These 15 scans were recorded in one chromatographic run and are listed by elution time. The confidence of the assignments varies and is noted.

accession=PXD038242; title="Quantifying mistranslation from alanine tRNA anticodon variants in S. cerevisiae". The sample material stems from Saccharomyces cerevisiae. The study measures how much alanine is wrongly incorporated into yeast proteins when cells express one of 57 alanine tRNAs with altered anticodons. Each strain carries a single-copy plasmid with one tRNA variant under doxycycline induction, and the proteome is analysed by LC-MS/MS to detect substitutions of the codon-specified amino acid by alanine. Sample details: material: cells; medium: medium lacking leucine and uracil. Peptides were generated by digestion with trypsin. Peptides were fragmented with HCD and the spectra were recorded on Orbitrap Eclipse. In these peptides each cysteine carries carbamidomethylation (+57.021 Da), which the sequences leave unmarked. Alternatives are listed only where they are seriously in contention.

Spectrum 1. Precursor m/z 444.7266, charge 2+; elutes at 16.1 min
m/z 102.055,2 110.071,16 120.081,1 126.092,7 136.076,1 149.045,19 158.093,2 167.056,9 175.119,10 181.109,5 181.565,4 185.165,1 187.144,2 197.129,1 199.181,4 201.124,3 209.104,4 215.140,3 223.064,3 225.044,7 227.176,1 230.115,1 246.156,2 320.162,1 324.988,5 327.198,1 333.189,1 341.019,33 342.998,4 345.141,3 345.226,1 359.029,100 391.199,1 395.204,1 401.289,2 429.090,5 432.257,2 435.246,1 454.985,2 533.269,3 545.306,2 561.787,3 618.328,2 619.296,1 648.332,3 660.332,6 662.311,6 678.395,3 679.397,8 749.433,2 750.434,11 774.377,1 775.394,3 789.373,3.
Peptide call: VEDAEGLR
Certainty: very likely, 85%
Modified residues: none | Measured neutral mass: 887.439 Da
Identified fragments: 102.06 imm(E); 158.09 y1-NH3; 175.12 y1; 201.12 a2; 345.23 y3; 545.31 y5; 660.33 y6; 789.37 y7

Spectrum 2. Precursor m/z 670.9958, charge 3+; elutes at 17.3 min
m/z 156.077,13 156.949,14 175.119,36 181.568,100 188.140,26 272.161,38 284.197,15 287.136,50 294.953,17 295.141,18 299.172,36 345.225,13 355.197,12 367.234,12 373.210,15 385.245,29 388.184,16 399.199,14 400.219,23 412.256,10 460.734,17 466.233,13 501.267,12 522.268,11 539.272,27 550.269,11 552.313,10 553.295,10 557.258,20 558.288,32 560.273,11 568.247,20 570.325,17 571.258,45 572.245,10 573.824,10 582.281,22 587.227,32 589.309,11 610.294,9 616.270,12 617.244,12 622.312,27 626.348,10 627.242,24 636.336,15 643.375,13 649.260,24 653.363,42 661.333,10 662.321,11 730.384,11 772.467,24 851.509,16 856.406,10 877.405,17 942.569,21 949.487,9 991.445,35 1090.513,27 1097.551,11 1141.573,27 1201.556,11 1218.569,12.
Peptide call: K[+42.0106]QIDQHQVNDTTQQER picked at isotope +1
Certainty: near certain, 98%
Modified residues: acetylation on K1 | Measured neutral mass: 2009.966 Da (M+1 peak)
Identified fragments: 175.12 y1; 287.14 y2-NH3; 299.17 b2; 412.26 b3; 460.73 b7++; 501.27 b8-H2O++; 558.29 b9-H2O++; 661.33 y5; 856.41 y14++; 877.41 y7; 991.45 y8; 1090.51 y9; 1201.56 y10-NH3; 1218.57 y10

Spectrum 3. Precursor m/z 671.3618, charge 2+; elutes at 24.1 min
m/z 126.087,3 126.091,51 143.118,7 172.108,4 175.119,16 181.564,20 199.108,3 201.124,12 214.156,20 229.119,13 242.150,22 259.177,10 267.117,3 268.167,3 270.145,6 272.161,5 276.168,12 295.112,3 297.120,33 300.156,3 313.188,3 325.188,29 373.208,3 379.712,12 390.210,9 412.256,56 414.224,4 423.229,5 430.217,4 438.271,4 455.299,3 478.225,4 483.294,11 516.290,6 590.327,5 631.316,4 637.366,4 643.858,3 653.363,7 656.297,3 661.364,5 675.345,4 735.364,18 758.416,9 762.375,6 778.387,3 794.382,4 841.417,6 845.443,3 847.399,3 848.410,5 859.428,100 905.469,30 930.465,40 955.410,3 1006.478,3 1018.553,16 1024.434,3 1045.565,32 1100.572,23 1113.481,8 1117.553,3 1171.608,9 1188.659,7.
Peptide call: K[+42.0106]AK[+42.0106]APSGLDQSR
Certainty: very likely, 90%
Modified residues: acetylation on K1 and acetylation on K3 | Measured neutral mass: 1340.709 Da
Identified fragments: 126.09 imm(K(ac)-NH3); 143.12 a1; 175.12 y1; 201.12 LD-CO internal; 214.16 a2; 229.12 LD internal; 242.15 b2; 313.19 AK[+42.0106]A internal; 325.19 b6-H2O++; 390.21 y3; 412.26 b3; 430.22 y8++; 455.30 a4; 483.29 b4; 675.35 y6; 762.38 y7; 841.42 y8-H2O; 859.43 y8; 930.47 y9; 1100.57 y10; 1171.61 y11

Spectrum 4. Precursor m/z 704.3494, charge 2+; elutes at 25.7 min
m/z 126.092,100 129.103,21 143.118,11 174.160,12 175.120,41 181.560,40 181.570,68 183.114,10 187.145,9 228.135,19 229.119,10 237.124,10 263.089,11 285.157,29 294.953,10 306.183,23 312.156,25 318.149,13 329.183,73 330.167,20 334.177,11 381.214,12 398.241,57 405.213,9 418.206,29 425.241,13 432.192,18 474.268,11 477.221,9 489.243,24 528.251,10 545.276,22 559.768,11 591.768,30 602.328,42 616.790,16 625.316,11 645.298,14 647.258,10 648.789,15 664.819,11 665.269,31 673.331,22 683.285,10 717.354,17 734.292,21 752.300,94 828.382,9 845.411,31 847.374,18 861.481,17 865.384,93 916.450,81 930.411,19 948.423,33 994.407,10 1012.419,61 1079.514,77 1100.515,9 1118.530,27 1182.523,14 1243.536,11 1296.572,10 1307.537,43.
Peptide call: SAK[+42.0106]YAQDGAGIER
Certainty: near certain, 99%
Modified residues: acetylation on K3 | Measured neutral mass: 1406.684 Da
Identified fragments: 126.09 imm(K(ac)-NH3); 143.12 imm(K(ac)); 175.12 y1; 312.16 b3-NH3; 329.18 b3; 405.21 AK[+42.0106]Y internal; 474.27 y4; 545.28 b5-H2O; 602.33 y6; 625.32 y11++; 673.33 b6-H2O; 717.35 y7; 828.38 y8-NH3; 845.41 y8; 916.45 y9; 1079.51 y10

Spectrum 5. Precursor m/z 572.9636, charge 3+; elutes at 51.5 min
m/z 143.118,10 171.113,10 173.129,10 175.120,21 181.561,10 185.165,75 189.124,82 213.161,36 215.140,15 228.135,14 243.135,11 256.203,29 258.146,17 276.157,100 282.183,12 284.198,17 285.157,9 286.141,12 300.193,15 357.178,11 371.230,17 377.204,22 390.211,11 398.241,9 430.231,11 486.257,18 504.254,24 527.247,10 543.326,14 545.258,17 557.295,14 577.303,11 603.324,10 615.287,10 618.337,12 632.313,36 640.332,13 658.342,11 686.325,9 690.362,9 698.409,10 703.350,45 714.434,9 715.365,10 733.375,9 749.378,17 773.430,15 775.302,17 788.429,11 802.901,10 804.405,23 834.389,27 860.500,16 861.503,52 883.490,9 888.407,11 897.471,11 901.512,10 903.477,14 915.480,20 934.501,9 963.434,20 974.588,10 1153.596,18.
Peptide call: LGGVAVSGLEMAQNSQR
Certainty: near certain, 99%
Modified residues: none | Measured neutral mass: 1715.869 Da
Identified fragments: 143.12 a2; 171.11 b2; 175.12 y1; 228.14 b3; 258.15 AVS internal; 285.16 GGVA internal; 390.21 y3; 398.24 b5; 504.25 y4; 615.29 y5-NH3; 632.31 y5; 686.33 y6-NH3; 703.35 y6; 834.39 y7; 883.49 b10; 963.43 y8

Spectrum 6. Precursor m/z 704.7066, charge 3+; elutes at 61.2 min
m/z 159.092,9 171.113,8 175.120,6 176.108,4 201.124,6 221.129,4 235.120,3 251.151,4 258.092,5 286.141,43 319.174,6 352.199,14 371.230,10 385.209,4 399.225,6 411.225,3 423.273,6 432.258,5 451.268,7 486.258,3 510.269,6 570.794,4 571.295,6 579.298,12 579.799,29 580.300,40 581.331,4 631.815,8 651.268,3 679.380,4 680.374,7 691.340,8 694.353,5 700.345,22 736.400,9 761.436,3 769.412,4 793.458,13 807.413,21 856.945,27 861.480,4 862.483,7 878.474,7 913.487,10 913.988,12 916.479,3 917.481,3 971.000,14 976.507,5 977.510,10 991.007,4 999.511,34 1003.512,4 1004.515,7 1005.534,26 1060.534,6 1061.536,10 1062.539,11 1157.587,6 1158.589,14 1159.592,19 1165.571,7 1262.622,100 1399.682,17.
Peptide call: LGDLVTIHPCPDIK[+42.0106]YATR picked at isotope +1
Certainty: near certain, 99%
Modified residues: acetylation on K14 | Measured neutral mass: 2111.098 Da (M+1 peak)
Identified fragments: 171.11 b2; 175.12 y1; 201.12 VT internal; 235.12 HP internal; 251.15 IH internal; 258.09 PC internal; 286.14 b3; 352.20 TIH internal; 371.23 a4; 385.21 GDLV internal; 399.23 b4; 451.27 VTIH internal; 510.27 y4; 581.33 b6-H2O; 631.82 y10++; 680.37 y5; 691.34 y11-H2O++; 700.35 y11++; 793.46 y6; 807.41 y13++; 856.95 y14++; 913.49 y15++; 913.99 y15++ M+1; 971.00 y16++; 991.01 y17-NH3++; 999.51 y17++; 1005.53 y8; 1165.57 y9; 1262.62 y10; 1399.68 y11

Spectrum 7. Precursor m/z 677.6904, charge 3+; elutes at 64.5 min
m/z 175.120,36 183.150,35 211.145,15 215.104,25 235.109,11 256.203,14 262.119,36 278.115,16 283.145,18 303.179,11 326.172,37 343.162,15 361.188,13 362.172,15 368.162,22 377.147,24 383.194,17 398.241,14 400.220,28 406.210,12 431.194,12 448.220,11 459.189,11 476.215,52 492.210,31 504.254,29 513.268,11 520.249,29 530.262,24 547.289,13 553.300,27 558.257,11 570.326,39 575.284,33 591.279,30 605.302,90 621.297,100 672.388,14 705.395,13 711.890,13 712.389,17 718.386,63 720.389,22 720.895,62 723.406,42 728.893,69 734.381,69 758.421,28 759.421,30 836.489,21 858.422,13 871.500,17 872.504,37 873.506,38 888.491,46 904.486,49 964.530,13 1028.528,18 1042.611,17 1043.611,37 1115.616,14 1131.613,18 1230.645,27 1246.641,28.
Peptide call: VDFNVPLDGKK[+100.0160]ITSNQR
Certainty: toss-up, 60%
Could also be: VDFNVPLDGK[+100.0160]KITSNQR, long shot, 25%
Positional isomers that this scan does not fully resolve.
Measured neutral mass: 2030.049 Da
Identified fragments (first sequence): 175.12 y1; 215.10 b2; 303.18 y2; 326.17 PLD internal; 361.19 FNV internal; 362.17 b3; 377.15 DFN internal; 383.19 PLDG internal; 448.22 a4; 459.19 b4-NH3; 476.22 b4; 504.25 y4; 547.29 a5; 558.26 b5-NH3; 575.28 b5; 605.30 y5; 718.39 y6; 728.89 y12++; 1131.61 y9; 1246.64 y10

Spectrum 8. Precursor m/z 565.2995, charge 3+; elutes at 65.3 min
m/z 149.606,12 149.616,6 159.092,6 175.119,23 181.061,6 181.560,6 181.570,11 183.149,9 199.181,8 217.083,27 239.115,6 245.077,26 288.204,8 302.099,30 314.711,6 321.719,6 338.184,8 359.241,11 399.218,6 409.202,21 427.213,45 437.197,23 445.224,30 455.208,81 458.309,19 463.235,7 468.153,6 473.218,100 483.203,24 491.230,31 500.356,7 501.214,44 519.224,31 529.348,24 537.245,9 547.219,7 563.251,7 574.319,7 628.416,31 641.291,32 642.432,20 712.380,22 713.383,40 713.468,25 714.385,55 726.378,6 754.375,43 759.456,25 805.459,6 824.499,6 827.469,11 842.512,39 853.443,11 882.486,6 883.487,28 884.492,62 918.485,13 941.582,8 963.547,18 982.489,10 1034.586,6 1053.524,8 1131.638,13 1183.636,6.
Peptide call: GM[+15.9949]TSK[+42.0106]PAGFMK[+42.0106]K[+42.0106]LR
Certainty: toss-up, 40%
Measured neutral mass: 1692.877 Da
Identified fragments: 175.12 y1; 288.20 y2; 314.71 y4++; 458.31 y3; 563.25 b5; 628.42 y4; 759.46 y5; 963.55 y7; 1034.59 y8; 1131.64 y9

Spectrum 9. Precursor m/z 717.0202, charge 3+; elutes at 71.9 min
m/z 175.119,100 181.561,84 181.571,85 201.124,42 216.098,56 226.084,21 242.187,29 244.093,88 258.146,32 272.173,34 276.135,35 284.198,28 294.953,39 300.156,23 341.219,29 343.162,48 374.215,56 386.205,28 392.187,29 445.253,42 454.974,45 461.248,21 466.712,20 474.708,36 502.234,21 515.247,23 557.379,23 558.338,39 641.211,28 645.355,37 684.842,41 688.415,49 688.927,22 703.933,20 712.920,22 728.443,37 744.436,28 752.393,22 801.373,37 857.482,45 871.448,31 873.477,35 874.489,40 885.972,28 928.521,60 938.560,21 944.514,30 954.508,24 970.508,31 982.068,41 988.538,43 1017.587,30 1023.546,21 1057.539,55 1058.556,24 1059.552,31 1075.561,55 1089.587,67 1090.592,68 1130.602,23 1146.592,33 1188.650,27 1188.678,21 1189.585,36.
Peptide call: SK[+42.0106]QEASQMAAM[+15.9949]AEK[+42.0106]LAAQR
Certainty: likely, 75%
Could also be: SK[+42.0106]QEASQM[+15.9949]AAMAEK[+42.0106]LAAQR, long shot, 10%
Positional isomers that this scan does not fully resolve.
Measured neutral mass: 2148.039 Da
Identified fragments (first sequence): 175.12 y1; 258.15 b2; 374.22 y3; 386.21 b3; 392.19 b7-H2O++; 445.25 y4; 466.71 b8++; 502.23 b9++; 515.25 b4; 558.34 y5; 728.44 y6; 801.37 b7; 857.48 y7; 928.52 y8; 1057.54 y9-H2O; 1075.56 y9; 1146.59 y10

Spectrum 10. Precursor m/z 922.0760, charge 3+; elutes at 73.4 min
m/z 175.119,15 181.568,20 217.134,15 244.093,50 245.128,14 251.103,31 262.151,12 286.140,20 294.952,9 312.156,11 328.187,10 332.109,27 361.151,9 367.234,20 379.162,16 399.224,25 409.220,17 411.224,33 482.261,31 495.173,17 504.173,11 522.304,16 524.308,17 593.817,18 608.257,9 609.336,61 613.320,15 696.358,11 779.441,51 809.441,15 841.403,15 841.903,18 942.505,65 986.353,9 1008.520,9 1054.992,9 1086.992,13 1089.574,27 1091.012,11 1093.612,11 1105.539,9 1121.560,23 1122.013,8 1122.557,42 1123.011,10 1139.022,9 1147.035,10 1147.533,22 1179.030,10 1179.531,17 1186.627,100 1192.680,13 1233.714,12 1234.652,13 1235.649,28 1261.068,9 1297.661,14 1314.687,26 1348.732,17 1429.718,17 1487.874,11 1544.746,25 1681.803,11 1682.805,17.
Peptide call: GADYNADDLM[+15.9949]HDDQPFYK[+42.0106]SLFSR picked at isotope +1
Certainty: near certain, 98%
Modified residues: oxidation on M10 and acetylation on K18 | Measured neutral mass: 2763.206 Da (M+1 peak)
Identified fragments: 175.12 y1; 244.09 b3; 245.13 y2-NH3; 262.15 y2; 409.22 y3; 504.17 b5-NH3; 522.30 y4; 593.82 y9++; 609.34 y5; 779.44 y6; 841.40 y13++; 841.90 y13++ M+1; 942.51 y7; 1089.57 y8; 1122.01 y18++; 1147.04 y19-CH4SO++; 1147.53 y19-CH4SO++ M+1; 1179.03 y19++; 1179.53 y19++ M+1; 1186.63 y9; 1297.66 y10-NH3; 1314.69 y10; 1429.72 y11; 1544.75 y12; 1681.80 y13; 1682.81 y13 M+1

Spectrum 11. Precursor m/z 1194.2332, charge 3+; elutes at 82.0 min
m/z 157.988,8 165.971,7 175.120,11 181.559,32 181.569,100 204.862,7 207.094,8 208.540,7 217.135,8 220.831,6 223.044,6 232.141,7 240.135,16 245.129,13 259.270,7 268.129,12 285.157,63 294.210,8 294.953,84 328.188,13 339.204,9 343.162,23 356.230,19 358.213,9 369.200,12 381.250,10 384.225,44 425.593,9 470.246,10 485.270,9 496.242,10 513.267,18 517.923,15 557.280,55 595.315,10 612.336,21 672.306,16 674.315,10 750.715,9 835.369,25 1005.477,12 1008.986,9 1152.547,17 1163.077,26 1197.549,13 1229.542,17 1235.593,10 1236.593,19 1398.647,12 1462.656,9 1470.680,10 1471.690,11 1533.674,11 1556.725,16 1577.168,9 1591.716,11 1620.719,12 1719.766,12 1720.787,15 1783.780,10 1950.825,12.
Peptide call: K[+42.0106]NVEVVALNDPFISNDYSAYM[+15.9949]FK[+42.0106]YDSTHGR
Certainty: very likely, 90%
Modified residues: acetylation on K1, oxidation on M21 and acetylation on K23 | Measured neutral mass: 3579.678 Da
Identified fragments: 175.12 y1; 232.14 y2; 268.13 b2-NH3; 285.16 b2; 328.19 VEV internal; 343.16 NVE internal; 356.23 a3; 358.21 PFI internal; 369.20 y3; 384.23 b3; 470.25 y4; 485.27 a4; 496.24 b4-NH3; 513.27 b4; 557.28 y5; 595.32 b5-NH3; 612.34 b5; 672.31 y6; 674.32 PFISND internal; 835.37 y7; 1005.48 y8; 1152.55 y9; 1398.65 y11-CH4SO; 1462.66 y11; 1533.67 y12; 1556.73 y13-CH4SO; 1620.72 y13; 1783.78 y14

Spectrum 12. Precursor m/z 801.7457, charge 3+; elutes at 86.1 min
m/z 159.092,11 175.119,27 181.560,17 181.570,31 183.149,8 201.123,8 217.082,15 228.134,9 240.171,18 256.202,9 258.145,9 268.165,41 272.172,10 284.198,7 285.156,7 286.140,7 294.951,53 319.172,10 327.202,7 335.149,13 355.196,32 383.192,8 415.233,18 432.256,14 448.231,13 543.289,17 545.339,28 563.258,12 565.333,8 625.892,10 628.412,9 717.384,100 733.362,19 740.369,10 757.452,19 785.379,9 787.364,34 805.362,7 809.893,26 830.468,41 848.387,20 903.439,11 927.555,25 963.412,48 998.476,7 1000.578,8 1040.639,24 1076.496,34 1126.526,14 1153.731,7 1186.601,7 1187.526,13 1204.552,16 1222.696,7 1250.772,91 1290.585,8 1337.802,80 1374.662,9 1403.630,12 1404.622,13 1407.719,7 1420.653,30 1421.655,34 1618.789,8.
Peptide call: K[+42.0106]GFEVHWAEYNK[+42.0106]IGDILSGR
Certainty: very likely, 90%
Modified residues: acetylation on K1 and acetylation on K12 | Measured neutral mass: 2402.215 Da
Identified fragments: 159.09 imm(W); 175.12 y1; 228.13 b2; 258.15 LSG internal; 286.14 IGD internal; 319.17 y3; 415.23 y4-NH3; 432.26 y4; 545.34 y5; 717.38 y7; 740.37 b6; 787.36 b12++; 830.47 y8; 1000.58 y9; 1126.53 b9; 1403.63 b11; 1404.62 b11 M+1

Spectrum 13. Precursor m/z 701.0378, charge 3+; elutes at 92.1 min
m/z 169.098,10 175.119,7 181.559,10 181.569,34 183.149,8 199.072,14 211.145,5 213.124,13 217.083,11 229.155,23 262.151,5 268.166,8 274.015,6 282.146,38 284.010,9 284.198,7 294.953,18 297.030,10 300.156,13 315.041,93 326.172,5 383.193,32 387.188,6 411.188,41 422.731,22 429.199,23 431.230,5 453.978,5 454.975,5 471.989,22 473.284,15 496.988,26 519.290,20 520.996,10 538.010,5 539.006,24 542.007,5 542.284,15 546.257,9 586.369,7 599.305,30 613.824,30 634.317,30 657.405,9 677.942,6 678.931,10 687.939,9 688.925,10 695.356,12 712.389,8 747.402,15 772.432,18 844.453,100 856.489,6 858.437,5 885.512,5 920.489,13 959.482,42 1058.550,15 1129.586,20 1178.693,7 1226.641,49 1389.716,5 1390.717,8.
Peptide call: ENAPSIVFIDEIDAIGK[+42.0106]AR picked at isotope +1
Certainty: likely, 80%
Could also be: EN[+0.9840]APSIVFIDEIDAIGK[+42.0106]AR, long shot, 10%
Either deamidation, or the instrument picked a heavier isotope.
Measured neutral mass: 2100.092 Da (M+1 peak)
Identified fragments (first sequence): 175.12 y1; 473.28 y4; 586.37 y5; 657.41 y6; 772.43 y7; 858.44 b8; 885.51 y8; 920.49 y17-NH3++; 1129.59 y10

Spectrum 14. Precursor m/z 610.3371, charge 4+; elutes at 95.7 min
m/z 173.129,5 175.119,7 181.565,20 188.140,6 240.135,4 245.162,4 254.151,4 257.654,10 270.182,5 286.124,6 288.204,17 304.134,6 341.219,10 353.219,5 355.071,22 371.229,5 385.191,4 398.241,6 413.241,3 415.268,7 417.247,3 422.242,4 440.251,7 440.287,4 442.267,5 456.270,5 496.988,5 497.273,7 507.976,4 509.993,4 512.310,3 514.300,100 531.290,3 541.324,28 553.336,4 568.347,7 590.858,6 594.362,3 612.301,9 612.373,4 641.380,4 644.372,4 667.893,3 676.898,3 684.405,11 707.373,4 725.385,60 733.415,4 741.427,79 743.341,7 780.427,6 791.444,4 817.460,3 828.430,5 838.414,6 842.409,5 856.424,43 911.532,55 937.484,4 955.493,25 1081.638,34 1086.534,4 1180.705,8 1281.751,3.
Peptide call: LPAASLGDMVMATVK[+42.0106]K[+42.0106]GK[+42.0106]PELR
Certainty: very likely, 90%
Modified residues: acetylation on K15, acetylation on K16 and acetylation on K18 | Measured neutral mass: 2437.319 Da
Identified fragments: 175.12 y1; 240.14 PAA internal; 257.65 y4++; 270.18 VK[+42.0106] internal; 286.12 MAT-H2O internal; 288.20 y2; 304.13 MAT internal; 341.22 K[+42.0106]K[+42.0106] internal; 353.22 b4; 371.23 TVK[+42.0106] internal; 398.24 K[+42.0106]K[+42.0106]G internal; 417.25 y3; 422.24 b5-H2O; 440.25 b5; 440.29 VK[+42.0106]K[+42.0106] internal; 442.27 ATVK[+42.0106] internal; 456.27 y7++; 497.27 y4-NH3; 514.30 y4; 541.32 y8++; 553.34 b6; 568.35 K[+42.0106]K[+42.0106]GK[+42.0106] internal; 590.86 y9++; 641.38 y10++; 667.89 y11-H2O++; 676.90 y11++; 684.41 y5; 707.37 b8-H2O; 725.39 b8; 733.42 y12-H2O++; 741.43 y6; 828.43 a9; 838.41 b9-H2O; 856.42 b9; 911.53 y7; 937.48 b10-H2O; 955.49 b10; 1081.64 y8; 1086.53 b11; 1180.71 y9; 1281.75 y10

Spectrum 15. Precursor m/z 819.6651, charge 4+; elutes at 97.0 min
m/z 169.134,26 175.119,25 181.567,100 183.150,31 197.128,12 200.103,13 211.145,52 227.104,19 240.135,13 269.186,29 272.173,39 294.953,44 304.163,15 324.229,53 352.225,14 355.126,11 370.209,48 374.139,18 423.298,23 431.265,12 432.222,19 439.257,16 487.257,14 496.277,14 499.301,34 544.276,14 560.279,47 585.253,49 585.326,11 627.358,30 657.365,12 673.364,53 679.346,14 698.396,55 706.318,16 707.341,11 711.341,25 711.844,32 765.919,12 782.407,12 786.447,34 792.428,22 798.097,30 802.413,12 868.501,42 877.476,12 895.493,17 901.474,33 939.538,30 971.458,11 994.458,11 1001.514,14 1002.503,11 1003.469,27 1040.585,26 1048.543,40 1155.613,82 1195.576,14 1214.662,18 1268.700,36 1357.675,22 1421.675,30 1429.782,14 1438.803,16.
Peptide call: GLLTSGAQSLVSK[+42.0106]PVSEGDPEMFDILQQER picked at isotope +2
Certainty: toss-up, 60%
Could also be: GLLTSGAQ[+0.9840]SLVSK[+42.0106]PVSEGDPEMFDILQQER picked at isotope +1, long shot, 25%
Either deamidation, or the instrument picked a heavier isotope.
Measured neutral mass: 3274.631 Da (M+2 peak)
Identified fragments (first sequence): 175.12 y1; 304.16 y2; 432.22 y3; 560.28 y4; 673.36 y5; 786.45 y6; 877.48 b18++; 901.47 y7; 1048.54 y8; 1357.68 b26++